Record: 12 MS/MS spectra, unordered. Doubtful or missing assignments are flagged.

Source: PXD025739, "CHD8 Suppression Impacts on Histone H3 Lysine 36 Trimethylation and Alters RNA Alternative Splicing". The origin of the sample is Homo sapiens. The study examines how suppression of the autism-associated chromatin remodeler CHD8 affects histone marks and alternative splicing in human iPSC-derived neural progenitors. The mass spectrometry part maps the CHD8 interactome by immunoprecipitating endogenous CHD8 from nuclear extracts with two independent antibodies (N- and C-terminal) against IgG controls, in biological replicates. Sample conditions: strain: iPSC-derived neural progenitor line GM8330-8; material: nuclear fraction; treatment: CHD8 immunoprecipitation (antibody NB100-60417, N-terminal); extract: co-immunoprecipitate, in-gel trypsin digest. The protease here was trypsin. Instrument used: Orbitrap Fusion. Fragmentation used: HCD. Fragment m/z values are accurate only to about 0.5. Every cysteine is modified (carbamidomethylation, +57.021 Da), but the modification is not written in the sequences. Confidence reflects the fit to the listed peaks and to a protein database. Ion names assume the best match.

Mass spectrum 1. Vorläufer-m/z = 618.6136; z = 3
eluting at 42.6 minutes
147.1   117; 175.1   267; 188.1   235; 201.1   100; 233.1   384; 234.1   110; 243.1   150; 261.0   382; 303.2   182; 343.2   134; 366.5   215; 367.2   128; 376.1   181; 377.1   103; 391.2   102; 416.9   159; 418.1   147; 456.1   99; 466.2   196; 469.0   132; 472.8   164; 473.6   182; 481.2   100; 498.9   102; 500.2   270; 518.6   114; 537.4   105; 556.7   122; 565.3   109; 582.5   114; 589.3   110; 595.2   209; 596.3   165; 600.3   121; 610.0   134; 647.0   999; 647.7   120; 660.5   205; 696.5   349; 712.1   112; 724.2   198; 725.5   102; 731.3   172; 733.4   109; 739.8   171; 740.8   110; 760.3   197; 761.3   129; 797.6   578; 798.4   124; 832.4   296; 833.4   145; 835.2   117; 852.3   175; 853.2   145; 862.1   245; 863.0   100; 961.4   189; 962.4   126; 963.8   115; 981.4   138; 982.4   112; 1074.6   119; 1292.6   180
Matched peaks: none
Putative peptide: no peptide assigned

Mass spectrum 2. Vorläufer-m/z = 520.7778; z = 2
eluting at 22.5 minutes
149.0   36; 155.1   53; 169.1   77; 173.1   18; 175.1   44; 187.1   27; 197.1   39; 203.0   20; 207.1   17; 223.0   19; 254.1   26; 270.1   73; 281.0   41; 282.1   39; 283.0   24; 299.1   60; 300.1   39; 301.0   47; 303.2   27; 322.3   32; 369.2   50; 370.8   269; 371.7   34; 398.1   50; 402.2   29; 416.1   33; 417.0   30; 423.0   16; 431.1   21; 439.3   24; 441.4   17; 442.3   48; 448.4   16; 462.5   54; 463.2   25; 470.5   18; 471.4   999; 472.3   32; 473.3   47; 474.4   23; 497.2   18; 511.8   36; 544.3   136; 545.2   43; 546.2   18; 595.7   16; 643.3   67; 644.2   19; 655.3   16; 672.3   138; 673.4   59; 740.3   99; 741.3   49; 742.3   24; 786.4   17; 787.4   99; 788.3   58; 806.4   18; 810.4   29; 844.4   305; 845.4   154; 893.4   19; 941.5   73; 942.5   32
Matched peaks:
y1 175.1
y2 303.2
y3 402.2
y4 473.3
y5 544.3
y6 672.3
y7 787.4
y8 844.4
y9 941.5
y9^2 471.4
b2 197.1
b3 254.1
b4 369.2
b5 497.2
a2 169.1
precursor-H2O^2 511.8
y5 isotope 545.2
y6 isotope 673.4
y7 isotope 788.3
y8 isotope 845.4
y9 isotope 942.5
Putative peptide: VPGN(+0.98)QAAVQR
Confidence: 0.95
Competing matches: VPGNQ(+0.98)AAVQR (prob. 0.05)
Too few site-determining ions to place the modification firmly.
Elemental formula: C43H73N15O15
Precursor error: -0.0 ppm

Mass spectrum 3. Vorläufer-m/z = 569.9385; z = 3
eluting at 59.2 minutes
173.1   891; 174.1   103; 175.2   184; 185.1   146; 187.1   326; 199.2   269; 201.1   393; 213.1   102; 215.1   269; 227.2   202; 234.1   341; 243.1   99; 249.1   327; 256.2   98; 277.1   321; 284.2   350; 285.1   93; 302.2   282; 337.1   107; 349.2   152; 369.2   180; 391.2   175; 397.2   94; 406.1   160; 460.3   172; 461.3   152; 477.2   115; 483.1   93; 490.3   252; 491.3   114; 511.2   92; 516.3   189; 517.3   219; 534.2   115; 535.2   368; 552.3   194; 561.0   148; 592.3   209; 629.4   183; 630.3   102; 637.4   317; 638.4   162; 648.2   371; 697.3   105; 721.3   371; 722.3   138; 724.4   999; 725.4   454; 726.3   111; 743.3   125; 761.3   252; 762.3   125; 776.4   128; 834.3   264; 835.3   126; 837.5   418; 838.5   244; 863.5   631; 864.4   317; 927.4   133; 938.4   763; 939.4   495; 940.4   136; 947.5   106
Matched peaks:
y2 234.1
y3 349.2
y3^2 175.2
y4 477.2
y5 592.3
y6 721.3
y7 834.3
y8 947.5
b2 277.1
b3 406.1
b4 535.2
b5 648.2
b6 761.3
b6-H2O 743.3
a2 249.1
y6 isotope 722.3
b6 isotope 762.3
y7 isotope 835.3
Putative peptide: M(+15.99)EEEILLLEDQN(+0.98)SK
Confidence: 0.90
Competing matches: M(+15.99)EEEILLLEDQ(+0.98)NSK (prob. 0.05)
Too few site-determining ions to place the modification firmly.
Elemental formula: C71H118N16O30S
Precursor error: +0.9 ppm

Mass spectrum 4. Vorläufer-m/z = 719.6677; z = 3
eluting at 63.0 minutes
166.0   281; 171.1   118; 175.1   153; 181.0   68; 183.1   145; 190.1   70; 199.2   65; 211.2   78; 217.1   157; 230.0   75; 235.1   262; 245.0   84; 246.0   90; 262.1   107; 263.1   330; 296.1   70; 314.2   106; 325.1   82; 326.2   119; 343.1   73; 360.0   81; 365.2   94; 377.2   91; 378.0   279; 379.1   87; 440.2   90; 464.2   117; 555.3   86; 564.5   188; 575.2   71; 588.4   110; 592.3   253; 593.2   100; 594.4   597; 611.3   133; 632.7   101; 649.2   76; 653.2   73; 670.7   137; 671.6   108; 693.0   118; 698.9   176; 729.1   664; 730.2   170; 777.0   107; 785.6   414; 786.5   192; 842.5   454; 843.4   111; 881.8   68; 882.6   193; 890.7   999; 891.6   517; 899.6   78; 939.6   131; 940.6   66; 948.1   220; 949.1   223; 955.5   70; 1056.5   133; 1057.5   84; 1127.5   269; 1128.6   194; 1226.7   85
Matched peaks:
y1 175.1
y3 377.2
y4 464.2
y5 592.3
y6^2 365.2
y7 842.5
y8 955.5
y9 1056.5
y10 1127.5
y10^2 564.5
y11 1226.7
y12^2 670.7
y14^2 785.6
y16^2 890.7
y16^3 594.4
y17^2 948.1
b2 263.1
b3 378.0
y5-NH3 575.2
b2-H2O 245.0
b2-NH3 246.0
b12-H2O^2 649.2
a2 235.1
b3 isotope 379.1
y5 isotope 593.2
y7 isotope 843.4
y9 isotope 1057.5
y10 isotope 1128.6
Putative peptide: N(+0.98)M(+15.99)DPLNDNVATLLHQSSDR
Confidence: 0.90
Elemental formula: C87H141N27O35S
Precursor error: +0.4 ppm

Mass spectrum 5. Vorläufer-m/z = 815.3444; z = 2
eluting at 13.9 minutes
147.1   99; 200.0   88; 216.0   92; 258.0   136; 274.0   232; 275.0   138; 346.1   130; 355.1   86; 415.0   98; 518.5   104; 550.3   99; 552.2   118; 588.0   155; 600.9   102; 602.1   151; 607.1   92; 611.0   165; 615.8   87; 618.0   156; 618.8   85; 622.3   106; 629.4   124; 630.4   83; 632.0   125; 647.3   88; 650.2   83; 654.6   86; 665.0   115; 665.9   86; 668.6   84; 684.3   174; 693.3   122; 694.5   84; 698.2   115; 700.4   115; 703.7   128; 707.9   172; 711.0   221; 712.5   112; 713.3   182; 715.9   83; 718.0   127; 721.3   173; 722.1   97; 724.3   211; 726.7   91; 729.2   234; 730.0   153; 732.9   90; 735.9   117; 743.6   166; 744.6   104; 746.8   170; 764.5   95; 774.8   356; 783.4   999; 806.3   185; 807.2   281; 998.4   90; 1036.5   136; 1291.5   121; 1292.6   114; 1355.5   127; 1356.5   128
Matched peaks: none
Putative peptide: not identified

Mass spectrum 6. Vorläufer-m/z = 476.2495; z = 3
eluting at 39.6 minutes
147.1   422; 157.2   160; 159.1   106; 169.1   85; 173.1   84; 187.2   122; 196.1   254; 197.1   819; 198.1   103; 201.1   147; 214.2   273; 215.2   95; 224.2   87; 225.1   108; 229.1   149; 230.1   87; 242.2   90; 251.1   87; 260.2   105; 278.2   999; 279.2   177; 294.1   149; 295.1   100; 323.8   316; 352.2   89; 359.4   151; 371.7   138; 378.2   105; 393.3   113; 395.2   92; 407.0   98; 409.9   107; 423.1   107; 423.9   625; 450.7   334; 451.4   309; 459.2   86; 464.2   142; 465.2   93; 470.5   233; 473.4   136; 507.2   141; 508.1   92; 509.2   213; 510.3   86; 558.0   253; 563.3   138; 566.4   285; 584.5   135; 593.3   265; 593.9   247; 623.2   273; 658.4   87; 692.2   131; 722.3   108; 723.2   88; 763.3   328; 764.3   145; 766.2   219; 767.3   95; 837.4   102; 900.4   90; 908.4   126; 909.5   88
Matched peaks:
y1 147.1
y2 278.2
y3 393.3
y3^2 197.1
y4 464.2
y5 563.3
y6 692.2
y7 763.3
y8 900.4
y8^2 450.7
y9^2 507.2
y10^2 558.0
y11^2 593.3
b2 242.2
y2-H2O 260.2
b2-H2O 224.2
b2-NH3 225.1
b6-H2O^2 323.8
b8-H2O^2 423.9
a2 214.2
precursor-H2O^3 470.5
y7 isotope 764.3
Putative peptide: QIATLHAQ(+0.98)VADMK
Confidence: 0.99
Elemental formula: C61H103N17O20S
Precursor error: -1.4 ppm

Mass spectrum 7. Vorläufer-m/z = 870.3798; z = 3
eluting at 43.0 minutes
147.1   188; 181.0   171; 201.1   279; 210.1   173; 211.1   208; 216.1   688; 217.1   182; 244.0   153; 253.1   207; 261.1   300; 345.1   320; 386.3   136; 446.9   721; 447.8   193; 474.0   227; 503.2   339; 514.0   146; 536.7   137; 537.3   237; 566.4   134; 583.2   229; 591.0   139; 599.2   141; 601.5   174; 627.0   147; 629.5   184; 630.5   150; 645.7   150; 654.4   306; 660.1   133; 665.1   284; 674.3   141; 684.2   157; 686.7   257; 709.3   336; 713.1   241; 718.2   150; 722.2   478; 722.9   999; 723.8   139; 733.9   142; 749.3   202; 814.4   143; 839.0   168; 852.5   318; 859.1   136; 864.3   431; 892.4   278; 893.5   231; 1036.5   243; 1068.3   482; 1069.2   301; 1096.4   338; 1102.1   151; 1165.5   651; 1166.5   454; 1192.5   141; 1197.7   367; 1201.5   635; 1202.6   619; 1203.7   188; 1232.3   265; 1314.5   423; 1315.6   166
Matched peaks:
y1 147.1
y2 261.1
y4 537.3
y7 852.5
y10 1165.5
y10^2 583.2
y12^2 709.3
y15^3 599.2
b2 216.1
b3 345.1
b11^2 665.1
b12^2 722.2
b18^2 1036.5
b14^2 or b7 814.4
y18^2 or y9 1068.3
precursor-H2O^3 864.3
y10 isotope 1166.5
Putative peptide: SQEEPKDTFEHDPSESIDEFNK at M+1
Confidence: 0.55

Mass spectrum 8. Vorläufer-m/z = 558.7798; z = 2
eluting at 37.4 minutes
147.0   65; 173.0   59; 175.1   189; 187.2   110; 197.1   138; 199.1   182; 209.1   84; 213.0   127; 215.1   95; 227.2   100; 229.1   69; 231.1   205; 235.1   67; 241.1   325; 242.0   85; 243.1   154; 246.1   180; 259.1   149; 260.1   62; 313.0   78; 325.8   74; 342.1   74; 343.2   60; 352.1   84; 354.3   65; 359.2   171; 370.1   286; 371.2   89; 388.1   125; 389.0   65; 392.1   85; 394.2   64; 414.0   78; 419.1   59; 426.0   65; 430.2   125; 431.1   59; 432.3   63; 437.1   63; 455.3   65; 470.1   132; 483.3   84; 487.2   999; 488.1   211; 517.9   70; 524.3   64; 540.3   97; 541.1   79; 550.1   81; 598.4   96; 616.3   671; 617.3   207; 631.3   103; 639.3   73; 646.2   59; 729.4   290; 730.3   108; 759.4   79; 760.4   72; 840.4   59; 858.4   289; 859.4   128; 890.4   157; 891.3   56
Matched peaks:
y1 175.1
y2 246.1
y3 359.2
y4 430.2
y5 487.2
y6 616.3
y7 729.4
y8 858.4
b2 259.1
b3 388.1
y2-NH3 229.1
y3-NH3 342.1
y8-H2O 840.4
b2-H2O 241.1
b3-H2O 370.1
a2 231.1
b3-H2O isotope 371.2
y5 isotope 488.1
y6 isotope 617.3
y7 isotope 730.3
y8 isotope 859.4
Putative peptide: EEELQ(+0.98)GALAR
Confidence: 0.98
Elemental formula: C46H77N13O19
Precursor error: -0.7 ppm

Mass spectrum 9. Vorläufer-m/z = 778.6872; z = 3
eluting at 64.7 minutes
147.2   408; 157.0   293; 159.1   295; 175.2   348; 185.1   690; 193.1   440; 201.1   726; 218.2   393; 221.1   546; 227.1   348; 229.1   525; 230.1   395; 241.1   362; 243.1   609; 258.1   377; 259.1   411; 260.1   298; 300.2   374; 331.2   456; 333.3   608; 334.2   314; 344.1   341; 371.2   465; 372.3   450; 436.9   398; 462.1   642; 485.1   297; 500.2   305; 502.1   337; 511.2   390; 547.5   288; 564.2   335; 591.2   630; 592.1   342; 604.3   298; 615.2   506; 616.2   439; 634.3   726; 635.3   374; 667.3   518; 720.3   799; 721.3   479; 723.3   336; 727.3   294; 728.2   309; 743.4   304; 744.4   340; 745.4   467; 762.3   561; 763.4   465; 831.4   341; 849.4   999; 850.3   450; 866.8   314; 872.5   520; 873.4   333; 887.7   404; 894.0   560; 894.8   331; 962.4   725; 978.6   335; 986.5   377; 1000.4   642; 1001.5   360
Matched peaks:
y1 175.2
y3 333.3
y4 462.1
y5 591.2
y6 720.3
y7 849.4
y8 962.4
b4 502.1
b5 615.2
b6 744.4
b8 986.5
b12^2 743.4
b14^2 872.5
y1-H2O 157.0
b4-NH3 485.1
b6-NH3 727.3
y6 isotope 721.3
y7 isotope 850.3
Putative peptide: MQQNIQ(+0.98)ELEEQLEEEESAR
Confidence: 0.75
Competing matches: MQQNIQELEEQ(+0.98)LEEEESAR (prob. 0.10)
Too few site-determining ions to place the modification firmly.

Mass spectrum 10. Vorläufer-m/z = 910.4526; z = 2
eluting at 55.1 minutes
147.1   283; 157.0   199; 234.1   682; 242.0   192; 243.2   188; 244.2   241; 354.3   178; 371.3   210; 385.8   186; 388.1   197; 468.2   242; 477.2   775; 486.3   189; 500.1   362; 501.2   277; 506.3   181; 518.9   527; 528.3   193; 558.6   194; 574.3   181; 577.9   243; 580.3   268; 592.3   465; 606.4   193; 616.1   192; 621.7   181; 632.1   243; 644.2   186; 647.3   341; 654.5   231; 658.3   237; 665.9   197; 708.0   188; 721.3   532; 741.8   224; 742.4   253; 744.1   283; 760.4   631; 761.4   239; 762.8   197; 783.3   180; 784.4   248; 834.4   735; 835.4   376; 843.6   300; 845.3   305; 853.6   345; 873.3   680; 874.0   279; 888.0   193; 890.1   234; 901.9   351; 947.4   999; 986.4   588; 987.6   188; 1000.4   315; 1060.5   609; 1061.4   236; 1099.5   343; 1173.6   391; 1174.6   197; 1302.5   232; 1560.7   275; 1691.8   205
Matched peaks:
y1 147.1
y2 234.1
y4 477.2
y5 592.3
y6 721.3
y7 834.4
y8 947.4
y9 1060.5
y10 1173.6
y11 1302.5
y13 1560.7
y14 1691.8
b5 647.3
b6 760.4
b7 873.3
b8 986.4
b9 1099.5
y5-H2O 574.3
b2-H2O 242.0
b3-H2O 371.3
b6-H2O 742.4
precursor-H2O^2 901.9
b6 isotope 761.4
y7 isotope 835.4
b8 isotope 987.6
y9 isotope 1061.4
y10 isotope 1174.6
Putative peptide: KMEEEILLLEDQN(+0.98)SK
Confidence: 0.65
Competing matches: KMEEEILLLEDQ(+0.98)NSK (prob. 0.35)
Too few site-determining ions to place the modification firmly.

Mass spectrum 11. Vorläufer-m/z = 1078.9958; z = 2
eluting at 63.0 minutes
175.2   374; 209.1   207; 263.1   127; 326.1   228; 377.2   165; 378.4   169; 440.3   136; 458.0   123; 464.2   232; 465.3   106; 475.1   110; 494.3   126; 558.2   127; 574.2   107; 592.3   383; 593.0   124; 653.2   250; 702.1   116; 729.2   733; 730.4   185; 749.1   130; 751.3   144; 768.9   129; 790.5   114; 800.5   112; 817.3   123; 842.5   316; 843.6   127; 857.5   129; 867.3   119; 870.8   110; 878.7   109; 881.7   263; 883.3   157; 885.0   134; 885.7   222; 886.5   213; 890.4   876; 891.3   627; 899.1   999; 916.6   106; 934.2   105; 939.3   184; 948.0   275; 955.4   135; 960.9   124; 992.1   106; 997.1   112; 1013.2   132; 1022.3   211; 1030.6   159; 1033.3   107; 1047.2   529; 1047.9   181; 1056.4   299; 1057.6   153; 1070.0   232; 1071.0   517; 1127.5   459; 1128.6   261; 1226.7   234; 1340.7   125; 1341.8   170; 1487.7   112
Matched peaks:
y1 175.2
y3 377.2
y4 464.2
y5 592.3
y6 729.2
y7 842.5
y8 955.4
y9 1056.4
y10 1127.5
y11 1226.7
y12 1340.7
y16^2 890.4
y17^2 948.0
b2 263.1
b4 475.1
b6 702.1
b7 817.3
b9 1030.6
b18^2 992.1
b7-NH3 800.5
precursor-H2O^2 1070.0
precursor-NH3^2 1071.0
y6 isotope 730.4
y7 isotope 843.6
y9 isotope 1057.6
y10 isotope 1128.6
Putative peptide: N(+0.98)M(+15.99)DPLNDNVATLLHQSSDR
Confidence: 0.99
Elemental formula: C87H141N27O35S
Precursor error: -1.6 ppm

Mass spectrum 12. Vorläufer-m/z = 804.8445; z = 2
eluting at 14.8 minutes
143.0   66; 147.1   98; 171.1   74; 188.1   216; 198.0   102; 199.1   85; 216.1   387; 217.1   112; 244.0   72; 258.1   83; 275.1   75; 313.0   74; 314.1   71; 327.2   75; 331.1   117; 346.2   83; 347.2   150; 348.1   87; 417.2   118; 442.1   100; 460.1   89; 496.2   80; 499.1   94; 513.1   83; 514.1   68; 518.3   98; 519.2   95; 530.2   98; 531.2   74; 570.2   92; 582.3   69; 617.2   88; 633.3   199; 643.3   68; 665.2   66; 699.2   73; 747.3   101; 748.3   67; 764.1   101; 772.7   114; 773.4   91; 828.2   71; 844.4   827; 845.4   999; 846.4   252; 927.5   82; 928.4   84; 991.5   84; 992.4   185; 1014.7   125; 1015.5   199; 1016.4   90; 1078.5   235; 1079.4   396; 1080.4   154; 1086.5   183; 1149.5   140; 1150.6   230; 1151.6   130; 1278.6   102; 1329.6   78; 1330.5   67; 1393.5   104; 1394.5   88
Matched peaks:
y1 147.1
y2 275.1
y3 346.2
y4 417.2
y5 518.3
y6 633.3
y8 845.4
y9 992.4
y10 1079.4
y11 1150.6
y12 1278.6
y13 1393.5
b2 216.1
b3 331.1
b5 530.2
b6 617.2
y2-NH3 258.1
y8-NH3 828.2
b2-H2O 198.0
b3-H2O 313.0
b4-NH3 442.1
b5-NH3 513.1
b7-NH3 747.3
b8-NH3 844.4
a2 188.1
y8 isotope 846.4
y10 isotope 1080.4
y11 isotope 1151.6
y13 isotope 1394.5
Putative peptide: NTDQASM(+15.99)PDN(+0.98)TAAQK
Confidence: 0.95
Elemental formula: C62H101N19O29S
Precursor error: +0.7 ppm